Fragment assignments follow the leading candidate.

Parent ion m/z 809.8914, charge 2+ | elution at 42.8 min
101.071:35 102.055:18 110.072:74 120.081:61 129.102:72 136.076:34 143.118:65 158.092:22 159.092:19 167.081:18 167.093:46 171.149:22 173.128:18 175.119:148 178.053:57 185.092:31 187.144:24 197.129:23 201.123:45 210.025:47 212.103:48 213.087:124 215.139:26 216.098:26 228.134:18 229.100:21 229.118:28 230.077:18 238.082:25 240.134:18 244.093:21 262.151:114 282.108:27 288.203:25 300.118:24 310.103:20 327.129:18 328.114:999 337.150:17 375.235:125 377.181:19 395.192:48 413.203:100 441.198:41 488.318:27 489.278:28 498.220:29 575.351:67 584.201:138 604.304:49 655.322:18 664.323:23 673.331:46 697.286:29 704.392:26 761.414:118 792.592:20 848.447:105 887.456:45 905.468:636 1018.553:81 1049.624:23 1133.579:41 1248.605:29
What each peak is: 102.055 = imm(E) | 158.092 = y1-NH3 | 175.119 = y1 | 288.203 = y2 | 328.114 = int(PDD) | 375.235 = y3 | 441.198 = int(LPDD) | 488.318 = y4 | 498.220 = int(PDDIG) | 575.351 = y5 | 664.323 = y13-H2O²⁺ | 673.331 = y13²⁺ | 704.392 = y6 | 761.414 = y7 | 848.447 = y8 | 887.456 = y9-H2O | 905.468 = y9 | 1018.553 = y10 | 1133.579 = y11 | 1248.605 = y12
Candidates:
1) C[Carbamidomethyl]LPDDIGSGESISIR, probability 0.99
Molecular formula: C66H111N19O26S | Calculated mass: 1617.7668 Da | Mass error: +0.9 ppm | Explained intensity: 60% | Backbone bonds with an ion: 13 of 14 | Precursor neutral mass: 1617.768 Da | Stretches of unproven order: C1-L2

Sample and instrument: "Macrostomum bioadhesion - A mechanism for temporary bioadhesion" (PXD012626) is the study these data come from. Derived from Macrostomum lignano. Experimental condition: strain: DV1; material: adhesive footprints. Digestion of the proteins employed trypsin. These are HCD spectra acquired on Q Exactive.